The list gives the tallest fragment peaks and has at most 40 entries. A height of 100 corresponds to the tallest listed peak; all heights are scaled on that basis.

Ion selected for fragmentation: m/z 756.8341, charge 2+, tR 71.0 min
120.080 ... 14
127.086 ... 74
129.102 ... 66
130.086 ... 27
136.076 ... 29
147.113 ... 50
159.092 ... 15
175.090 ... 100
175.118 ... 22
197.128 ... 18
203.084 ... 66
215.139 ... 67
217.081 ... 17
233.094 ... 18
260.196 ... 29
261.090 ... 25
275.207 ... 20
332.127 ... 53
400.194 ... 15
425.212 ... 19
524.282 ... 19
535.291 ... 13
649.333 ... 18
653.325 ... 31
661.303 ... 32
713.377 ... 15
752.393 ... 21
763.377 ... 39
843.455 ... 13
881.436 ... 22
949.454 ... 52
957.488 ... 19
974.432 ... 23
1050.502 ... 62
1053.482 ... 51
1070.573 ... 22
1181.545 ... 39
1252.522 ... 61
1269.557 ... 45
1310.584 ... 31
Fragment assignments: 129.102 [y1-H2O+], 130.086 [y1-NH3+], 147.113 [y1+], 159.092 [imm W], 175.090 [a2+], 203.084 [b2+], 233.094 [int. MT], 261.090 [int. ME], 275.207 [y2+], 332.127 [b3+], 535.291 [y4+], 649.333 [y5+], 763.377 [y6+], 949.454 [y7+], 1050.502 [y8+], 1181.545 [y9+], 1310.584 [y10+]
Sequence: AMEMTWNNMEKK
Confidence: very strong, 99%
Calculated mass: 1511.6571 Da; Precursor mass error: -2.3 ppm; Protein match: Nucleolar transcription factor 1 (Ubtf, P25976); Location: 514-525
Another precursor seems to contribute: EISEGDEVEVYSR, 2+, precursor 756.34. Ions: 175.118 [y1+], 425.212 [y3+], 524.282 [y4+], 653.325 [y5+], 752.393 [y6+], 881.436 [y7+], 1053.482 [y9+], 1269.557 [y11+]

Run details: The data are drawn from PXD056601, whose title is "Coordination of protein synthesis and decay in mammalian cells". The sample originates from Mus musculus. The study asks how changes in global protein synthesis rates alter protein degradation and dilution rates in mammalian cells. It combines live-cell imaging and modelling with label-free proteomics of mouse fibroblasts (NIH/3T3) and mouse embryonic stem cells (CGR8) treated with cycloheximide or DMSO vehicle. The proteins underwent trypsin digestion. Instrument: Orbitrap Exploris 480 (fragmentation by HCD).